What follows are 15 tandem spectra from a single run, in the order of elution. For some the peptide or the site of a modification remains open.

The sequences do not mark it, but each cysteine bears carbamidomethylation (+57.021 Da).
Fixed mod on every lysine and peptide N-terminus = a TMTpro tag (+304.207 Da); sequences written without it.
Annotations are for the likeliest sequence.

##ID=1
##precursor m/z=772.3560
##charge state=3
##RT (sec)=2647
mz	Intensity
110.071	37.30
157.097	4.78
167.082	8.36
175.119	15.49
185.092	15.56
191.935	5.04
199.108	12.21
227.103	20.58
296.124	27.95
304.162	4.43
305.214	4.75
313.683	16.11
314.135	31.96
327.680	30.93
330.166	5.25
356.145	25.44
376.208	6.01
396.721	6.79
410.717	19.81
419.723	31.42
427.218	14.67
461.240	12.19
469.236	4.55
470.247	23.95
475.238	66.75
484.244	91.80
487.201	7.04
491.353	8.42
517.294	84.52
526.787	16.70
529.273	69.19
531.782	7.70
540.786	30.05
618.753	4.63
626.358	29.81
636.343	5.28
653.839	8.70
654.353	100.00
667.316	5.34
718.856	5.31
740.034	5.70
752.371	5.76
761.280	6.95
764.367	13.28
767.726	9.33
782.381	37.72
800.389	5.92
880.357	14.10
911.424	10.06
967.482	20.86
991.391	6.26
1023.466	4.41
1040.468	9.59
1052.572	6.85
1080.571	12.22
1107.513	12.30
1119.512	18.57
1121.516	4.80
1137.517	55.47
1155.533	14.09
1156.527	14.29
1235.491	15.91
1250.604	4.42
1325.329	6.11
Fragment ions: 110.07 (Imm-H) | 157.10 (internal PS-28) | 167.08 (internal PS-18) | 175.12 (y1) | 185.09 (internal PS) | 199.11 (internal PE-28) | 227.10 (internal PE) | 296.12 (internal PSE-18) | 304.16 (y2) | 305.21 (tag ion) | 314.14 (internal PSE) | 327.68 (b3^2) | 330.17 (internal SEL) | 356.15 (internal PEE) | 376.21 (b4^2) | 410.72 (b5-18^2) | 419.72 (b5^2) | 427.22 (internal PSEL) | 475.24 (b6-18^2) | 484.24 (b6^2) | 517.29 (b2) | 529.27 (y4) | 531.78 (b7-18^2) | 540.79 (b7^2) | 626.36 (a3) | 636.34 (b3-18) | 653.84 (b9^2) | 654.35 (b3) | 782.38 (y7-98) | 880.36 (y7) | 911.42 (y8-98) | 967.48 (b6) | 991.39 (y8-18) | 1040.47 (y9-98) | 1052.57 (a7) | 1080.57 (b7) | 1137.52 (y10-98) | 1235.49 (y10) | 1250.60 (y11-98)
Hits:
1. PDHPSELPEEPSS[+79.9663]PQER, probability 0.90
2. PDHPSELPEEPS[+79.9663]SPQER, probability 0.10

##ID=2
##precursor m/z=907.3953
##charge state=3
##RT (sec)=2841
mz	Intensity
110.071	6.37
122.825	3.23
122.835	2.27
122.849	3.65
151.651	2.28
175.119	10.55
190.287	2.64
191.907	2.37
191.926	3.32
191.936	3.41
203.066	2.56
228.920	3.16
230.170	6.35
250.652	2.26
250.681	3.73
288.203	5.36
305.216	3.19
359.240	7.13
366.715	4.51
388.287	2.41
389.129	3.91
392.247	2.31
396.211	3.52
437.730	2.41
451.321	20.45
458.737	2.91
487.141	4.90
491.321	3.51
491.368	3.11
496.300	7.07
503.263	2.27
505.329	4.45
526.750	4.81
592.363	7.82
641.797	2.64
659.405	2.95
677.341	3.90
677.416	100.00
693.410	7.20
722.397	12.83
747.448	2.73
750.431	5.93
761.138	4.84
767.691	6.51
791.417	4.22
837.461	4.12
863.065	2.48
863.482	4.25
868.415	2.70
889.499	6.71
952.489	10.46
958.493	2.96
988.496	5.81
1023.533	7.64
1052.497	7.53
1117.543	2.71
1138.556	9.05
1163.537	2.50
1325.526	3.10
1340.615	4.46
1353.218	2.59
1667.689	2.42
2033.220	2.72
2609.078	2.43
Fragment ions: 110.07 (Imm-H) | 175.12 (y1) | 288.20 (y2) | 305.22 (tag ion) | 359.24 (y3) | 389.13 (internal SDAD) | 392.25 (b1) | 396.21 (y7-98^2) | 496.30 (y4) | 505.33 (b2) | 526.75 (y10-98^2) | 592.36 (b3) | 641.80 (y12-98^2) | 693.41 (b4) | 722.40 (y6) | 750.43 (b5) | 791.42 (y7-98) | 837.46 (b6) | 952.49 (b7) | 1023.53 (b8) | 1052.50 (y10-98) | 1138.56 (b9) | 1340.62 (b11)
Hits:
1. SLSTGSDADSDTEGGM[+15.9949]S[+79.9663]PEHAIR, probability 0.99

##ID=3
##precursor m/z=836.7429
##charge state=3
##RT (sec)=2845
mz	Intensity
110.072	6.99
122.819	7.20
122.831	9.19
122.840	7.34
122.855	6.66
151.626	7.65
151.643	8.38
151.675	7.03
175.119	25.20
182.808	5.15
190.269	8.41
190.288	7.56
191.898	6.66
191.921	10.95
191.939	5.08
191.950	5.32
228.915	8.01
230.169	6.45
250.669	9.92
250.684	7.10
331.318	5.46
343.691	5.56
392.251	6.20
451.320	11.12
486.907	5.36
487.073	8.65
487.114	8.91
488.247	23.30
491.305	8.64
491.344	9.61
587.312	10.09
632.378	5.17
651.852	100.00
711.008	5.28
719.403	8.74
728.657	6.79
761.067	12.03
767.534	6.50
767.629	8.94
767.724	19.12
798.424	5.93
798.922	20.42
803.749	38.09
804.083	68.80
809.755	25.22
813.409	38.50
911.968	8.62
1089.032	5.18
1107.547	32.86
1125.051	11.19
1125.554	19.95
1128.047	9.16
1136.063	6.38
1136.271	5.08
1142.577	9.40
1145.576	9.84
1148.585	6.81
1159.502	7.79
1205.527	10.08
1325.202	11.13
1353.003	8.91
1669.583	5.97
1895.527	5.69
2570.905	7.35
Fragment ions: 175.12 (y1) | 392.25 (b1) | 488.25 (y4) | 587.31 (y5) | 651.85 (b10^2) | 719.40 (b4-17) | 798.92 (b13-98^2) | 803.75 (parent-98^3) | 804.08 (parent-98^3 isotope) | 813.41 (y7) | 911.97 (b15-98^2) | 1107.55 (y10-98) | 1205.53 (y10)
Hits:
1. SSTRPPSVADPQS[+79.9663]PEVPTDR selected as M+1, probability 0.90

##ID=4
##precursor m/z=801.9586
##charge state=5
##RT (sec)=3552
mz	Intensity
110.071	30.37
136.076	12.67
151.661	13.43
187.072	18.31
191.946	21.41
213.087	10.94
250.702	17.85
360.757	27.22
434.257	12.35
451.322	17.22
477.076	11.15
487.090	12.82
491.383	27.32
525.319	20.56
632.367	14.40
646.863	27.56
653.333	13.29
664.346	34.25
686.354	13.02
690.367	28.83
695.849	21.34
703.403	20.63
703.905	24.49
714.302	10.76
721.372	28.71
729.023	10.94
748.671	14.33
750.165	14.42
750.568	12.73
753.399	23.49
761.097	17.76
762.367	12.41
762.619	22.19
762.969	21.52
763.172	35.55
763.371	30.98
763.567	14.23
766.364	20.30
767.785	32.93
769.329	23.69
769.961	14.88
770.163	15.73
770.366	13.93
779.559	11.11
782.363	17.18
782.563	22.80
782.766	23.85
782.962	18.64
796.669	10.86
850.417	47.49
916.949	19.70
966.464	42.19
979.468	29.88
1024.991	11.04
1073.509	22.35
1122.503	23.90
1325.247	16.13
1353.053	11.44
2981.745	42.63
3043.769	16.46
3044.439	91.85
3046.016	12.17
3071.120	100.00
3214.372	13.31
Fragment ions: 110.07 (Imm-H) | 136.08 (Imm-Y) | 360.76 (y3^2) | 434.26 (b1) | 451.32 (y1) | 525.32 (y6^2) | 646.86 (y9-98^2) | 664.35 (b3) | 695.85 (y9^2) | 703.40 (y10-98^2) | 703.91 (y10-98^2 isotope) | 721.37 (b4) | 850.42 (b5) | 979.47 (b6)
Hits:
1. ETEGEEQAQYM[+15.9949]HVGS[+79.9663]CQHLSS[+79.9663]SAEELRK selected as M+1, probability 0.25
2. ETEGEEQAQYM[+15.9949]HVGS[+79.9663]CQHLS[+79.9663]SSAEELRK selected as M+1, probability 0.20
3. ETEGEEQAQYM[+15.9949]HVGS[+79.9663]CQHLSSS[+79.9663]AEELRK selected as M+1, probability 0.15
4. ETEGEEQAQY[+79.9663]M[+15.9949]HVGSCQHLS[+79.9663]SSAEELRK selected as M+1, probability 0.10

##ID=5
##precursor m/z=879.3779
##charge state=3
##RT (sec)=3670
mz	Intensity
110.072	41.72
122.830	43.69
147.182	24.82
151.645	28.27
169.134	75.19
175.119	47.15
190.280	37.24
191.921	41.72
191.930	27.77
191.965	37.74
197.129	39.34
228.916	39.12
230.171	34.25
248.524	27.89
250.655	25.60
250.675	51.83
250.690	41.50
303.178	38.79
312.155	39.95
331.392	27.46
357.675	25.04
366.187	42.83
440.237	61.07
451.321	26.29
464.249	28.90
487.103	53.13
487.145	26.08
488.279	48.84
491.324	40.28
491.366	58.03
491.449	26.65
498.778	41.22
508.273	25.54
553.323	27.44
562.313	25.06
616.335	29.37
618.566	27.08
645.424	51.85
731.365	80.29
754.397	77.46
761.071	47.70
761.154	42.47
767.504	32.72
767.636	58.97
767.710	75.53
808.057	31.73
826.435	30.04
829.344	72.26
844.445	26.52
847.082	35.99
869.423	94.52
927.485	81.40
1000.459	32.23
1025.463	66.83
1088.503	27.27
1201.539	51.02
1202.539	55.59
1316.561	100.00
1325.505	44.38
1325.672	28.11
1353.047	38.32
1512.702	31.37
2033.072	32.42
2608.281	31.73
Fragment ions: 110.07 (Imm-H) | 175.12 (y1) | 303.18 (y2) | 312.16 (internal PVD) | 440.24 (y3) | 488.28 (b2-98) | 553.32 (y4) | 616.34 (b3-98) | 731.37 (b4-98) | 754.40 (y6) | 829.34 (b4) | 844.45 (b5-98) | 869.42 (y7) | 1000.46 (y8) | 1025.46 (b6-98) | 1201.54 (y10) | 1202.54 (y10 isotope) | 1316.56 (y11)
Hits:
1. NS[+79.9663]QDIT[+79.9663]PVDNSMDSNIHQR selected as M+1, probability 0.99

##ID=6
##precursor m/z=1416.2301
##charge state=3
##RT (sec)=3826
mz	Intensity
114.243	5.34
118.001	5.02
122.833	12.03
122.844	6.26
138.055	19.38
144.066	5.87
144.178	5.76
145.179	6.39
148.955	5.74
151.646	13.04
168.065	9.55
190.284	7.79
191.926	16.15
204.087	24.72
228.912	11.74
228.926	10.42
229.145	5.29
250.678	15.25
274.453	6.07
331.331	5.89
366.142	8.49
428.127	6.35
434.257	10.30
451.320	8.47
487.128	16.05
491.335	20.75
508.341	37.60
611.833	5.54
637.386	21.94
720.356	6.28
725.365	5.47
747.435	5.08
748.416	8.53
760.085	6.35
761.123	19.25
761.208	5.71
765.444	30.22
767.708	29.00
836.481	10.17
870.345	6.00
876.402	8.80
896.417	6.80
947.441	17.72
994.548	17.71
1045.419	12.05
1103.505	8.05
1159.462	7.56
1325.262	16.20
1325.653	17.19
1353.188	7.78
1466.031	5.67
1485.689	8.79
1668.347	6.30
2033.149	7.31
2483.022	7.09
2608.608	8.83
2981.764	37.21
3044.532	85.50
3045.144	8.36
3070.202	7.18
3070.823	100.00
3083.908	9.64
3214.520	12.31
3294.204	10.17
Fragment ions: 434.26 (b1) | 451.32 (y1) | 508.34 (y2) | 637.39 (y3) | 720.36 (b5) | 747.44 (y4-18) | 748.42 (y4-17) | 765.44 (y4) | 836.48 (y5) | 876.40 (b7-98) | 947.44 (b8-98) | 994.55 (y7) | 1045.42 (b8) | 1325.65 (y10) | 1485.69 (y11)
Hits:
1. EGGGDS[+79.9663]SASS[+79.9663]PTEEEQEQGEM[+15.9949]SACSDEGTAQEGK selected as M+1, probability 0.40
2. EGGGDSS[+79.9663]ASS[+79.9663]PTEEEQEQGEM[+15.9949]SACSDEGTAQEGK selected as M+1, probability 0.20
3. EGGGDS[+79.9663]SAS[+79.9663]SPTEEEQEQGEM[+15.9949]SACSDEGTAQEGK selected as M+1, probability 0.10
4. EGGGDS[+79.9663]SASSPTEEEQEQGEM[+15.9949]S[+79.9663]ACSDEGTAQEGK selected as M+1, probability 0.05

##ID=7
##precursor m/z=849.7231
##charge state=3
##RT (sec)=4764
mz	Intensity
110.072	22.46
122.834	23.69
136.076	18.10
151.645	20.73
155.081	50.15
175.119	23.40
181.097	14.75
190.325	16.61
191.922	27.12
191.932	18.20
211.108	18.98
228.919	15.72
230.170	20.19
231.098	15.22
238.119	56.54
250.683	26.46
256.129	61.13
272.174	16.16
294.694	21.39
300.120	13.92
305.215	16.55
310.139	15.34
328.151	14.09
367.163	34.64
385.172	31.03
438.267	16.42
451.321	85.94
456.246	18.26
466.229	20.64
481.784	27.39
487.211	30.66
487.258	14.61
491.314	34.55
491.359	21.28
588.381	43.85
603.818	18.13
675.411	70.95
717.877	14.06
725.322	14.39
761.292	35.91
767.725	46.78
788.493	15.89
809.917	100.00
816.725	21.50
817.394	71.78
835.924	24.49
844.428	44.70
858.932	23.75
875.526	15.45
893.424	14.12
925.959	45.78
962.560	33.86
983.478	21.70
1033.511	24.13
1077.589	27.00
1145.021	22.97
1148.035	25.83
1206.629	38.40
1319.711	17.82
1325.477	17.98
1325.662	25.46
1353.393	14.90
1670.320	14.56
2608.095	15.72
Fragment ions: 110.07 (Imm-H) | 294.69 (y2^2) | 305.22 (tag ion) | 451.32 (y1) | 481.78 (y5^2) | 588.38 (y2) | 603.82 (y7-18^2) | 816.73 (parent-98^3) | 962.56 (y5) | 1077.59 (y6) | 1206.63 (y7-18)
Hits:
1. FS[+79.9663]SGGEEEDFDRSMHK selected as M+1, probability 0.35
2. FSS[+79.9663]GGEEEDFDRSMHK selected as M+1, probability 0.20

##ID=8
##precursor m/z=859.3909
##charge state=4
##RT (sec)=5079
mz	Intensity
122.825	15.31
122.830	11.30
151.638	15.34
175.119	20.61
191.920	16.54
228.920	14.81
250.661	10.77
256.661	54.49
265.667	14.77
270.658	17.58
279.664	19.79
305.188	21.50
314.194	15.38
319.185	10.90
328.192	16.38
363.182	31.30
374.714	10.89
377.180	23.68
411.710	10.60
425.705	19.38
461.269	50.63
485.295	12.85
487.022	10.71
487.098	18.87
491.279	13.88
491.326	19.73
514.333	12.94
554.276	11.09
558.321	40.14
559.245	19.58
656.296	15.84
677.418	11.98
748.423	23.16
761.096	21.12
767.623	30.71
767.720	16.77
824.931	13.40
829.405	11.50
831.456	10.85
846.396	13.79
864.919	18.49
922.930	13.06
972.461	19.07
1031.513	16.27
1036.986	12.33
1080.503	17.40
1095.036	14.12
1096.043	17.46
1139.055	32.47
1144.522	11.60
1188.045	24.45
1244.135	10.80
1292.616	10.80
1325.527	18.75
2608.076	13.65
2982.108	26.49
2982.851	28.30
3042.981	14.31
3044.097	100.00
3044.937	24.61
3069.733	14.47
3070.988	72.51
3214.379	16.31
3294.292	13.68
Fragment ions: 175.12 (y1) | 314.19 (y2-17) | 374.71 (y7-98^2) | 461.27 (b2-98) | 485.30 (y4) | 558.32 (b3-98) | 559.25 (b2) | 656.30 (b3) | 748.42 (y7-98) | 846.40 (y7) | 864.92 (y16-98^2) | 1292.62 (y25-98^2)
Hits:
1. SS[+79.9663]PPPLSGASEVDAGELGSERT[+79.9663]PPS[+79.9663]PGRR, probability 0.60
2. S[+79.9663]SPPPLSGASEVDAGELGSERT[+79.9663]PPS[+79.9663]PGRR, probability 0.15
3. SS[+79.9663]PPPLSGASEVDAGELGS[+79.9663]ERTPPS[+79.9663]PGRR, probability 0.05

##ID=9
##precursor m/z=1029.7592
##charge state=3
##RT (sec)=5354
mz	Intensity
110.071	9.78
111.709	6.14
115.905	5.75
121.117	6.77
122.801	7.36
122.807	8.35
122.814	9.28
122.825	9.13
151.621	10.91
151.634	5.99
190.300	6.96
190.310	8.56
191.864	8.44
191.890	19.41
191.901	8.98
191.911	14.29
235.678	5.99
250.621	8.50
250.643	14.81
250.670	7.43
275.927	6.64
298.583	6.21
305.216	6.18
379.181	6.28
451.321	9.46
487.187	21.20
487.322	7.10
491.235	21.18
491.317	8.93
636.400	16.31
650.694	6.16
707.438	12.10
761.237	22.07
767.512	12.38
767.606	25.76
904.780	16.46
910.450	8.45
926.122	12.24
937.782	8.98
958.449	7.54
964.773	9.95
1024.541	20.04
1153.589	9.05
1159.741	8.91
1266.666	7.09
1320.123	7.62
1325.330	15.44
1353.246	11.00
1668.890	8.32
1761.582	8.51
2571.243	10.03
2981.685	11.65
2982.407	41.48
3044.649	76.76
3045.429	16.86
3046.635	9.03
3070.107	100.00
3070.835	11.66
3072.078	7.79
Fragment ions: 110.07 (Imm-H) | 305.22 (tag ion) | 451.32 (y1) | 487.32 (b2-64) | 636.40 (y3) | 707.44 (y4) | 1024.54 (y7) | 1153.59 (y8) | 1266.67 (y9)
Hits:
1. M[+15.9949]VS[+79.9663]S[+79.9663]EGS[+79.9663]TESEHLEGMEAGQK, probability 0.15
2. M[+15.9949]VSS[+79.9663]EGS[+79.9663]TES[+79.9663]EHLEGMEAGQK, probability 0.10
3. M[+15.9949]VS[+79.9663]SEGS[+79.9663]TES[+79.9663]EHLEGMEAGQK, probability 0.10
4. M[+15.9949]VS[+79.9663]S[+79.9663]EGSTES[+79.9663]EHLEGMEAGQK, probability 0.10

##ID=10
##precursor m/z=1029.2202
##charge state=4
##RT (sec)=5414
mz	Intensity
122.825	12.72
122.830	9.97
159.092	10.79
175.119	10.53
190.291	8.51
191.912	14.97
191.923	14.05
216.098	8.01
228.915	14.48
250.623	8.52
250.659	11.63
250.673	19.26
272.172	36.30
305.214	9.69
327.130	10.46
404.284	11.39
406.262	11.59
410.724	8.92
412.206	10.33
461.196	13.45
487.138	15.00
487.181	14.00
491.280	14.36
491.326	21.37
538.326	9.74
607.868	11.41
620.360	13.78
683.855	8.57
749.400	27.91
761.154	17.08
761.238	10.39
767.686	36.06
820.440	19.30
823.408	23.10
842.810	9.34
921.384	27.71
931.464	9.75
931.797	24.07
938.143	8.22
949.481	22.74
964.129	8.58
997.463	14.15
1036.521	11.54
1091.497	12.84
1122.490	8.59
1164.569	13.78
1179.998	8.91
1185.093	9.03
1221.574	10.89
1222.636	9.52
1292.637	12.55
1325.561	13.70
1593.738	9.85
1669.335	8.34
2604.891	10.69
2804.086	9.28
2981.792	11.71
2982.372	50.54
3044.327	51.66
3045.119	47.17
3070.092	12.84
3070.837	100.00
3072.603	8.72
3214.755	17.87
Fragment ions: 159.09 (Imm-W) | 175.12 (y1) | 272.17 (y2) | 305.21 (tag ion) | 404.28 (b1) | 412.21 (y8-98^2) | 461.20 (y8^2) | 620.36 (b3) | 749.40 (b4) | 820.44 (b5) | 823.41 (y8-98) | 921.38 (y8) | 931.46 (b6-18) | 949.48 (b6) | 1036.52 (b7) | 1091.50 (y10) | 1164.57 (b8) | 1292.64 (b9) | 1593.74 (b11)
Hits:
1. VSEEAESQQWDTSKGDQVS[+79.9663]QNGLPAEQGS[+79.9663]PR selected as M+1, probability 0.35
2. VSEEAESQQWDT[+79.9663]SKGDQVSQN[+0.9840]GLPAEQGS[+79.9663]PR, probability 0.30
3. VSEEAESQQWDTS[+79.9663]KGDQVSQNGLPAEQGS[+79.9663]PR selected as M+1, probability 0.15
4. VSEEAESQQWDT[+79.9663]SKGDQVSQNGLPAEQGS[+79.9663]PR selected as M+1, probability 0.05

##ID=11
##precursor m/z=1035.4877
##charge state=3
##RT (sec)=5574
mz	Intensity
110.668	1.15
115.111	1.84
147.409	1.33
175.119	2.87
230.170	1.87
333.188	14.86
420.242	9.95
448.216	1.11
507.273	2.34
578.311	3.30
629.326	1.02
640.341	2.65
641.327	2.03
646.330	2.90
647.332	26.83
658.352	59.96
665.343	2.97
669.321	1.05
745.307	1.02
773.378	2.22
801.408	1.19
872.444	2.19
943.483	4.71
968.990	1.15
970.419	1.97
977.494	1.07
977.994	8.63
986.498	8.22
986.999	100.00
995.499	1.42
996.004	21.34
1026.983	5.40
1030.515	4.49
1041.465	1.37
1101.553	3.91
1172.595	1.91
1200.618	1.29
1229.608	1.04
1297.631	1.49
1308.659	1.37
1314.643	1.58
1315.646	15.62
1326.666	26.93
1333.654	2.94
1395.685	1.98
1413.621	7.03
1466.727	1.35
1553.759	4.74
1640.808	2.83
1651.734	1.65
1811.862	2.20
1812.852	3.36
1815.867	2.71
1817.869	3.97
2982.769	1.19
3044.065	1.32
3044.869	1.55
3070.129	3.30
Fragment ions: 175.12 (y1) | 333.19 (y3) | 448.22 (y4) | 640.34 (y6-18) | 641.33 (y6-17) | 658.35 (y6) | 773.38 (y7) | 943.48 (y9) | 1030.52 (y10) | 1101.55 (y11) | 1172.60 (y12) | 1229.61 (y13) | 1308.66 (y14-18) | 1326.67 (y14) | 1395.69 (y15-98) | 1466.73 (y16-98) | 1553.76 (y17-98) | 1651.73 (y17)
Hits:
1. T[+79.9663]AAPSPDRRDSAS[+79.9663]PGAASGLDPLDSAR selected as M+2, probability 0.50
2. TAAPS[+79.9663]PDRRDSAS[+79.9663]PGAASGLDPLDSAR selected as M+2, probability 0.45

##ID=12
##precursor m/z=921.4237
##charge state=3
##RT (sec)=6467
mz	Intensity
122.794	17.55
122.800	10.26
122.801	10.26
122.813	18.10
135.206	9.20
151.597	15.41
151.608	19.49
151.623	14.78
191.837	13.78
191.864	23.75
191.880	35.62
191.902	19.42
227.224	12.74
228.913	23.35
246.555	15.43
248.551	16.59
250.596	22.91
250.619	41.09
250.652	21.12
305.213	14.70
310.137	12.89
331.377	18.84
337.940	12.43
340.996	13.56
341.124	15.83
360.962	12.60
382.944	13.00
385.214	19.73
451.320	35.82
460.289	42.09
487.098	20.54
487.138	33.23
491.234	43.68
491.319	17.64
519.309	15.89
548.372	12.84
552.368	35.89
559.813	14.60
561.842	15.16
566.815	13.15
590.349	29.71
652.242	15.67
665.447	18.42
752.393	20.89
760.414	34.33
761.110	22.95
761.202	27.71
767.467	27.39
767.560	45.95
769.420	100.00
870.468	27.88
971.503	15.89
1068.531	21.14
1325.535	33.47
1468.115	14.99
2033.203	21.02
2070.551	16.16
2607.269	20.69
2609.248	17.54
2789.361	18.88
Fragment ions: 305.21 (tag ion) | 385.21 (y7^2) | 460.29 (y4) | 491.32 (a2) | 519.31 (b2) | 590.35 (b3) | 752.39 (y7-17) | 760.41 (b5-98) | 769.42 (y7) | 870.47 (y8) | 1068.53 (b7)
Hits:
1. DVATS[+79.9663]PIS[+79.9663]PTENNTTPPDALTR selected as M+1, probability 0.45
2. DVAT[+79.9663]SPIS[+79.9663]PTENNTTPPDALTR selected as M+1, probability 0.15
3. DVATS[+79.9663]PISPT[+79.9663]ENNTTPPDALTR selected as M+1, probability 0.10
4. DVAT[+79.9663]SPIS[+79.9663]PTENN[+0.9840]TTPPDALTR, probability 0.10

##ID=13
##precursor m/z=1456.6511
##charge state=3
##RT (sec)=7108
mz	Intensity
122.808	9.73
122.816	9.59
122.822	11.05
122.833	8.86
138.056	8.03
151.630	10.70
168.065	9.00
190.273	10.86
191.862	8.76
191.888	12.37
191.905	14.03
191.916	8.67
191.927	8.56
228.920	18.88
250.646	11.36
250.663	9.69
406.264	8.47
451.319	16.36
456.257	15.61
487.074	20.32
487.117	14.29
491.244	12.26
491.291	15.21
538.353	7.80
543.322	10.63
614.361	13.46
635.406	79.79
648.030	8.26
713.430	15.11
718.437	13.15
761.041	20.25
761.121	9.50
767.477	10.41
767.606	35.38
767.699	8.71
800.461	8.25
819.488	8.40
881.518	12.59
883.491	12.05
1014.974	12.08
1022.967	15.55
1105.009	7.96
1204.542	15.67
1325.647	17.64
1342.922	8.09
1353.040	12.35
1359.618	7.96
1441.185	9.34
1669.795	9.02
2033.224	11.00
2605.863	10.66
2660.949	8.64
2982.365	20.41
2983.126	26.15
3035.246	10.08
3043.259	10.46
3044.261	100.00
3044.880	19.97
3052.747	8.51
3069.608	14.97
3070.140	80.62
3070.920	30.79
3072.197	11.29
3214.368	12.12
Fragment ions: 406.26 (b1) | 451.32 (y1) | 538.35 (y2) | 543.32 (b2) | 614.36 (b3) | 635.41 (y3) | 713.43 (b4) | 800.46 (b5) | 819.49 (y5-64) | 881.52 (b6-18) | 883.49 (y5) | 1022.97 (b17-98^2) | 1204.54 (b20-98^2)
Hits:
1. THAVSVS[+79.9663]DEISGDETDDYAEIIDEEDTYTM[+15.9949]PSK selected as M+1, probability 0.40
2. THAVSVSDEIS[+79.9663]GDETDDYAEIIDEEDTYTM[+15.9949]PSK selected as M+1, probability 0.30
3. THAVSVSDEISGDET[+79.9663]DDYAEIIDEEDTYTM[+15.9949]PSK selected as M+1, probability 0.15

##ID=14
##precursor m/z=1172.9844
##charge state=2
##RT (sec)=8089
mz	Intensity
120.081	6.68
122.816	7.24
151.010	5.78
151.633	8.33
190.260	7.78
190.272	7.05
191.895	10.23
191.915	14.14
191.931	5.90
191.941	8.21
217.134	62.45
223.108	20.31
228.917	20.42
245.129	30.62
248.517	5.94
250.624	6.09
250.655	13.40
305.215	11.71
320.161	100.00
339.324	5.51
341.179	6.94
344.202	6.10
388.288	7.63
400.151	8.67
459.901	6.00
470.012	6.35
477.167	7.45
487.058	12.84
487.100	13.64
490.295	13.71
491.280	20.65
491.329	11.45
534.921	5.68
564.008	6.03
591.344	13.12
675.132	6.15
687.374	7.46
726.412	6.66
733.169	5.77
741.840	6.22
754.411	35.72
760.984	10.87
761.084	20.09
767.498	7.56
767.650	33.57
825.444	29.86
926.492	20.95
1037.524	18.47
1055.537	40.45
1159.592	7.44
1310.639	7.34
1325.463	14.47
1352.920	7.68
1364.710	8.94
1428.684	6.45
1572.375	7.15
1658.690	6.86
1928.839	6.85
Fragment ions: 120.08 (Imm-F) | 223.11 (y2) | 305.22 (tag ion) | 320.16 (y3) | 490.30 (b2) | 591.34 (b3) | 726.41 (a4) | 754.41 (b4) | 825.44 (b5) | 926.49 (b6) | 1037.52 (b7-18) | 1055.54 (b7) | 1310.64 (b9-98)
Hits:
1. GQTYATEWS[+79.9663]DDESGNPFG, probability 0.70
2. GQTYATEWSDDES[+79.9663]GNPFG, probability 0.25

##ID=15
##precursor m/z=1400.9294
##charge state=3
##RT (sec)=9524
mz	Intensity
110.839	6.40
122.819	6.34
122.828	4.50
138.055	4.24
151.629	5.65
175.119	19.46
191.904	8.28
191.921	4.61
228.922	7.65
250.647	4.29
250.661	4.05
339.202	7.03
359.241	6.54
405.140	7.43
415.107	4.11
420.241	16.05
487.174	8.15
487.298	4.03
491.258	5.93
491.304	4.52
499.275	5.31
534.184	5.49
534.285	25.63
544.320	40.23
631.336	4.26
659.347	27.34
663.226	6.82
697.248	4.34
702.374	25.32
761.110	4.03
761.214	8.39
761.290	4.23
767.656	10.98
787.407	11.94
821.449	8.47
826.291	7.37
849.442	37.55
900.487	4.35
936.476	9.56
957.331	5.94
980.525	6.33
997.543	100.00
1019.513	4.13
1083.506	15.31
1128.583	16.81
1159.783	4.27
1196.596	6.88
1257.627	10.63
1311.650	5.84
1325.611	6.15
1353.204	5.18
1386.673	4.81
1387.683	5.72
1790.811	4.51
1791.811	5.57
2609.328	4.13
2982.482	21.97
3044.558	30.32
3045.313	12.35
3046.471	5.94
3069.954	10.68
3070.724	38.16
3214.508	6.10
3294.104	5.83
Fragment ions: 175.12 (y1) | 339.20 (internal PLQ) | 359.24 (y3) | 420.24 (b1) | 487.30 (y4) | 499.28 (y9^2) | 534.29 (b2) | 544.32 (y5) | 631.34 (b3) | 659.35 (y6) | 702.37 (b4) | 787.41 (y7) | 821.45 (a5) | 849.44 (b5) | 900.49 (y8) | 936.48 (b6) | 980.53 (y9-17) | 997.54 (y9) | 1019.51 (b7-64) | 1083.51 (b7) | 1128.58 (y10) | 1196.60 (b8) | 1257.63 (y11) | 1386.67 (y12) | 1387.68 (y12 isotope) | 1790.81 (y16-18) | 1791.81 (y16-18 isotope)
Hits:
1. DNPAFSM[+15.9949]LNDS[+79.9663]DDDVIY[+79.9663]GSDYEEMPLQN[+0.9840]GQAIR, probability 0.90

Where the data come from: Derived from Mus musculus. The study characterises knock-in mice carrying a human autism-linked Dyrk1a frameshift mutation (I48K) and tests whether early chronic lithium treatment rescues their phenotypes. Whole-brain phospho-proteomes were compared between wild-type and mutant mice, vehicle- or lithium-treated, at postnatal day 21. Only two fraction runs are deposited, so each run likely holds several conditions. Conditions of this sample: material: whole brain; time: postnatal day 21; extract: phosphopeptide immunoaffinity enrichment. The proteins were cleaved with trypsin. The mass spectrometer used was Orbitrap Fusion, with HCD as the fragmentation method.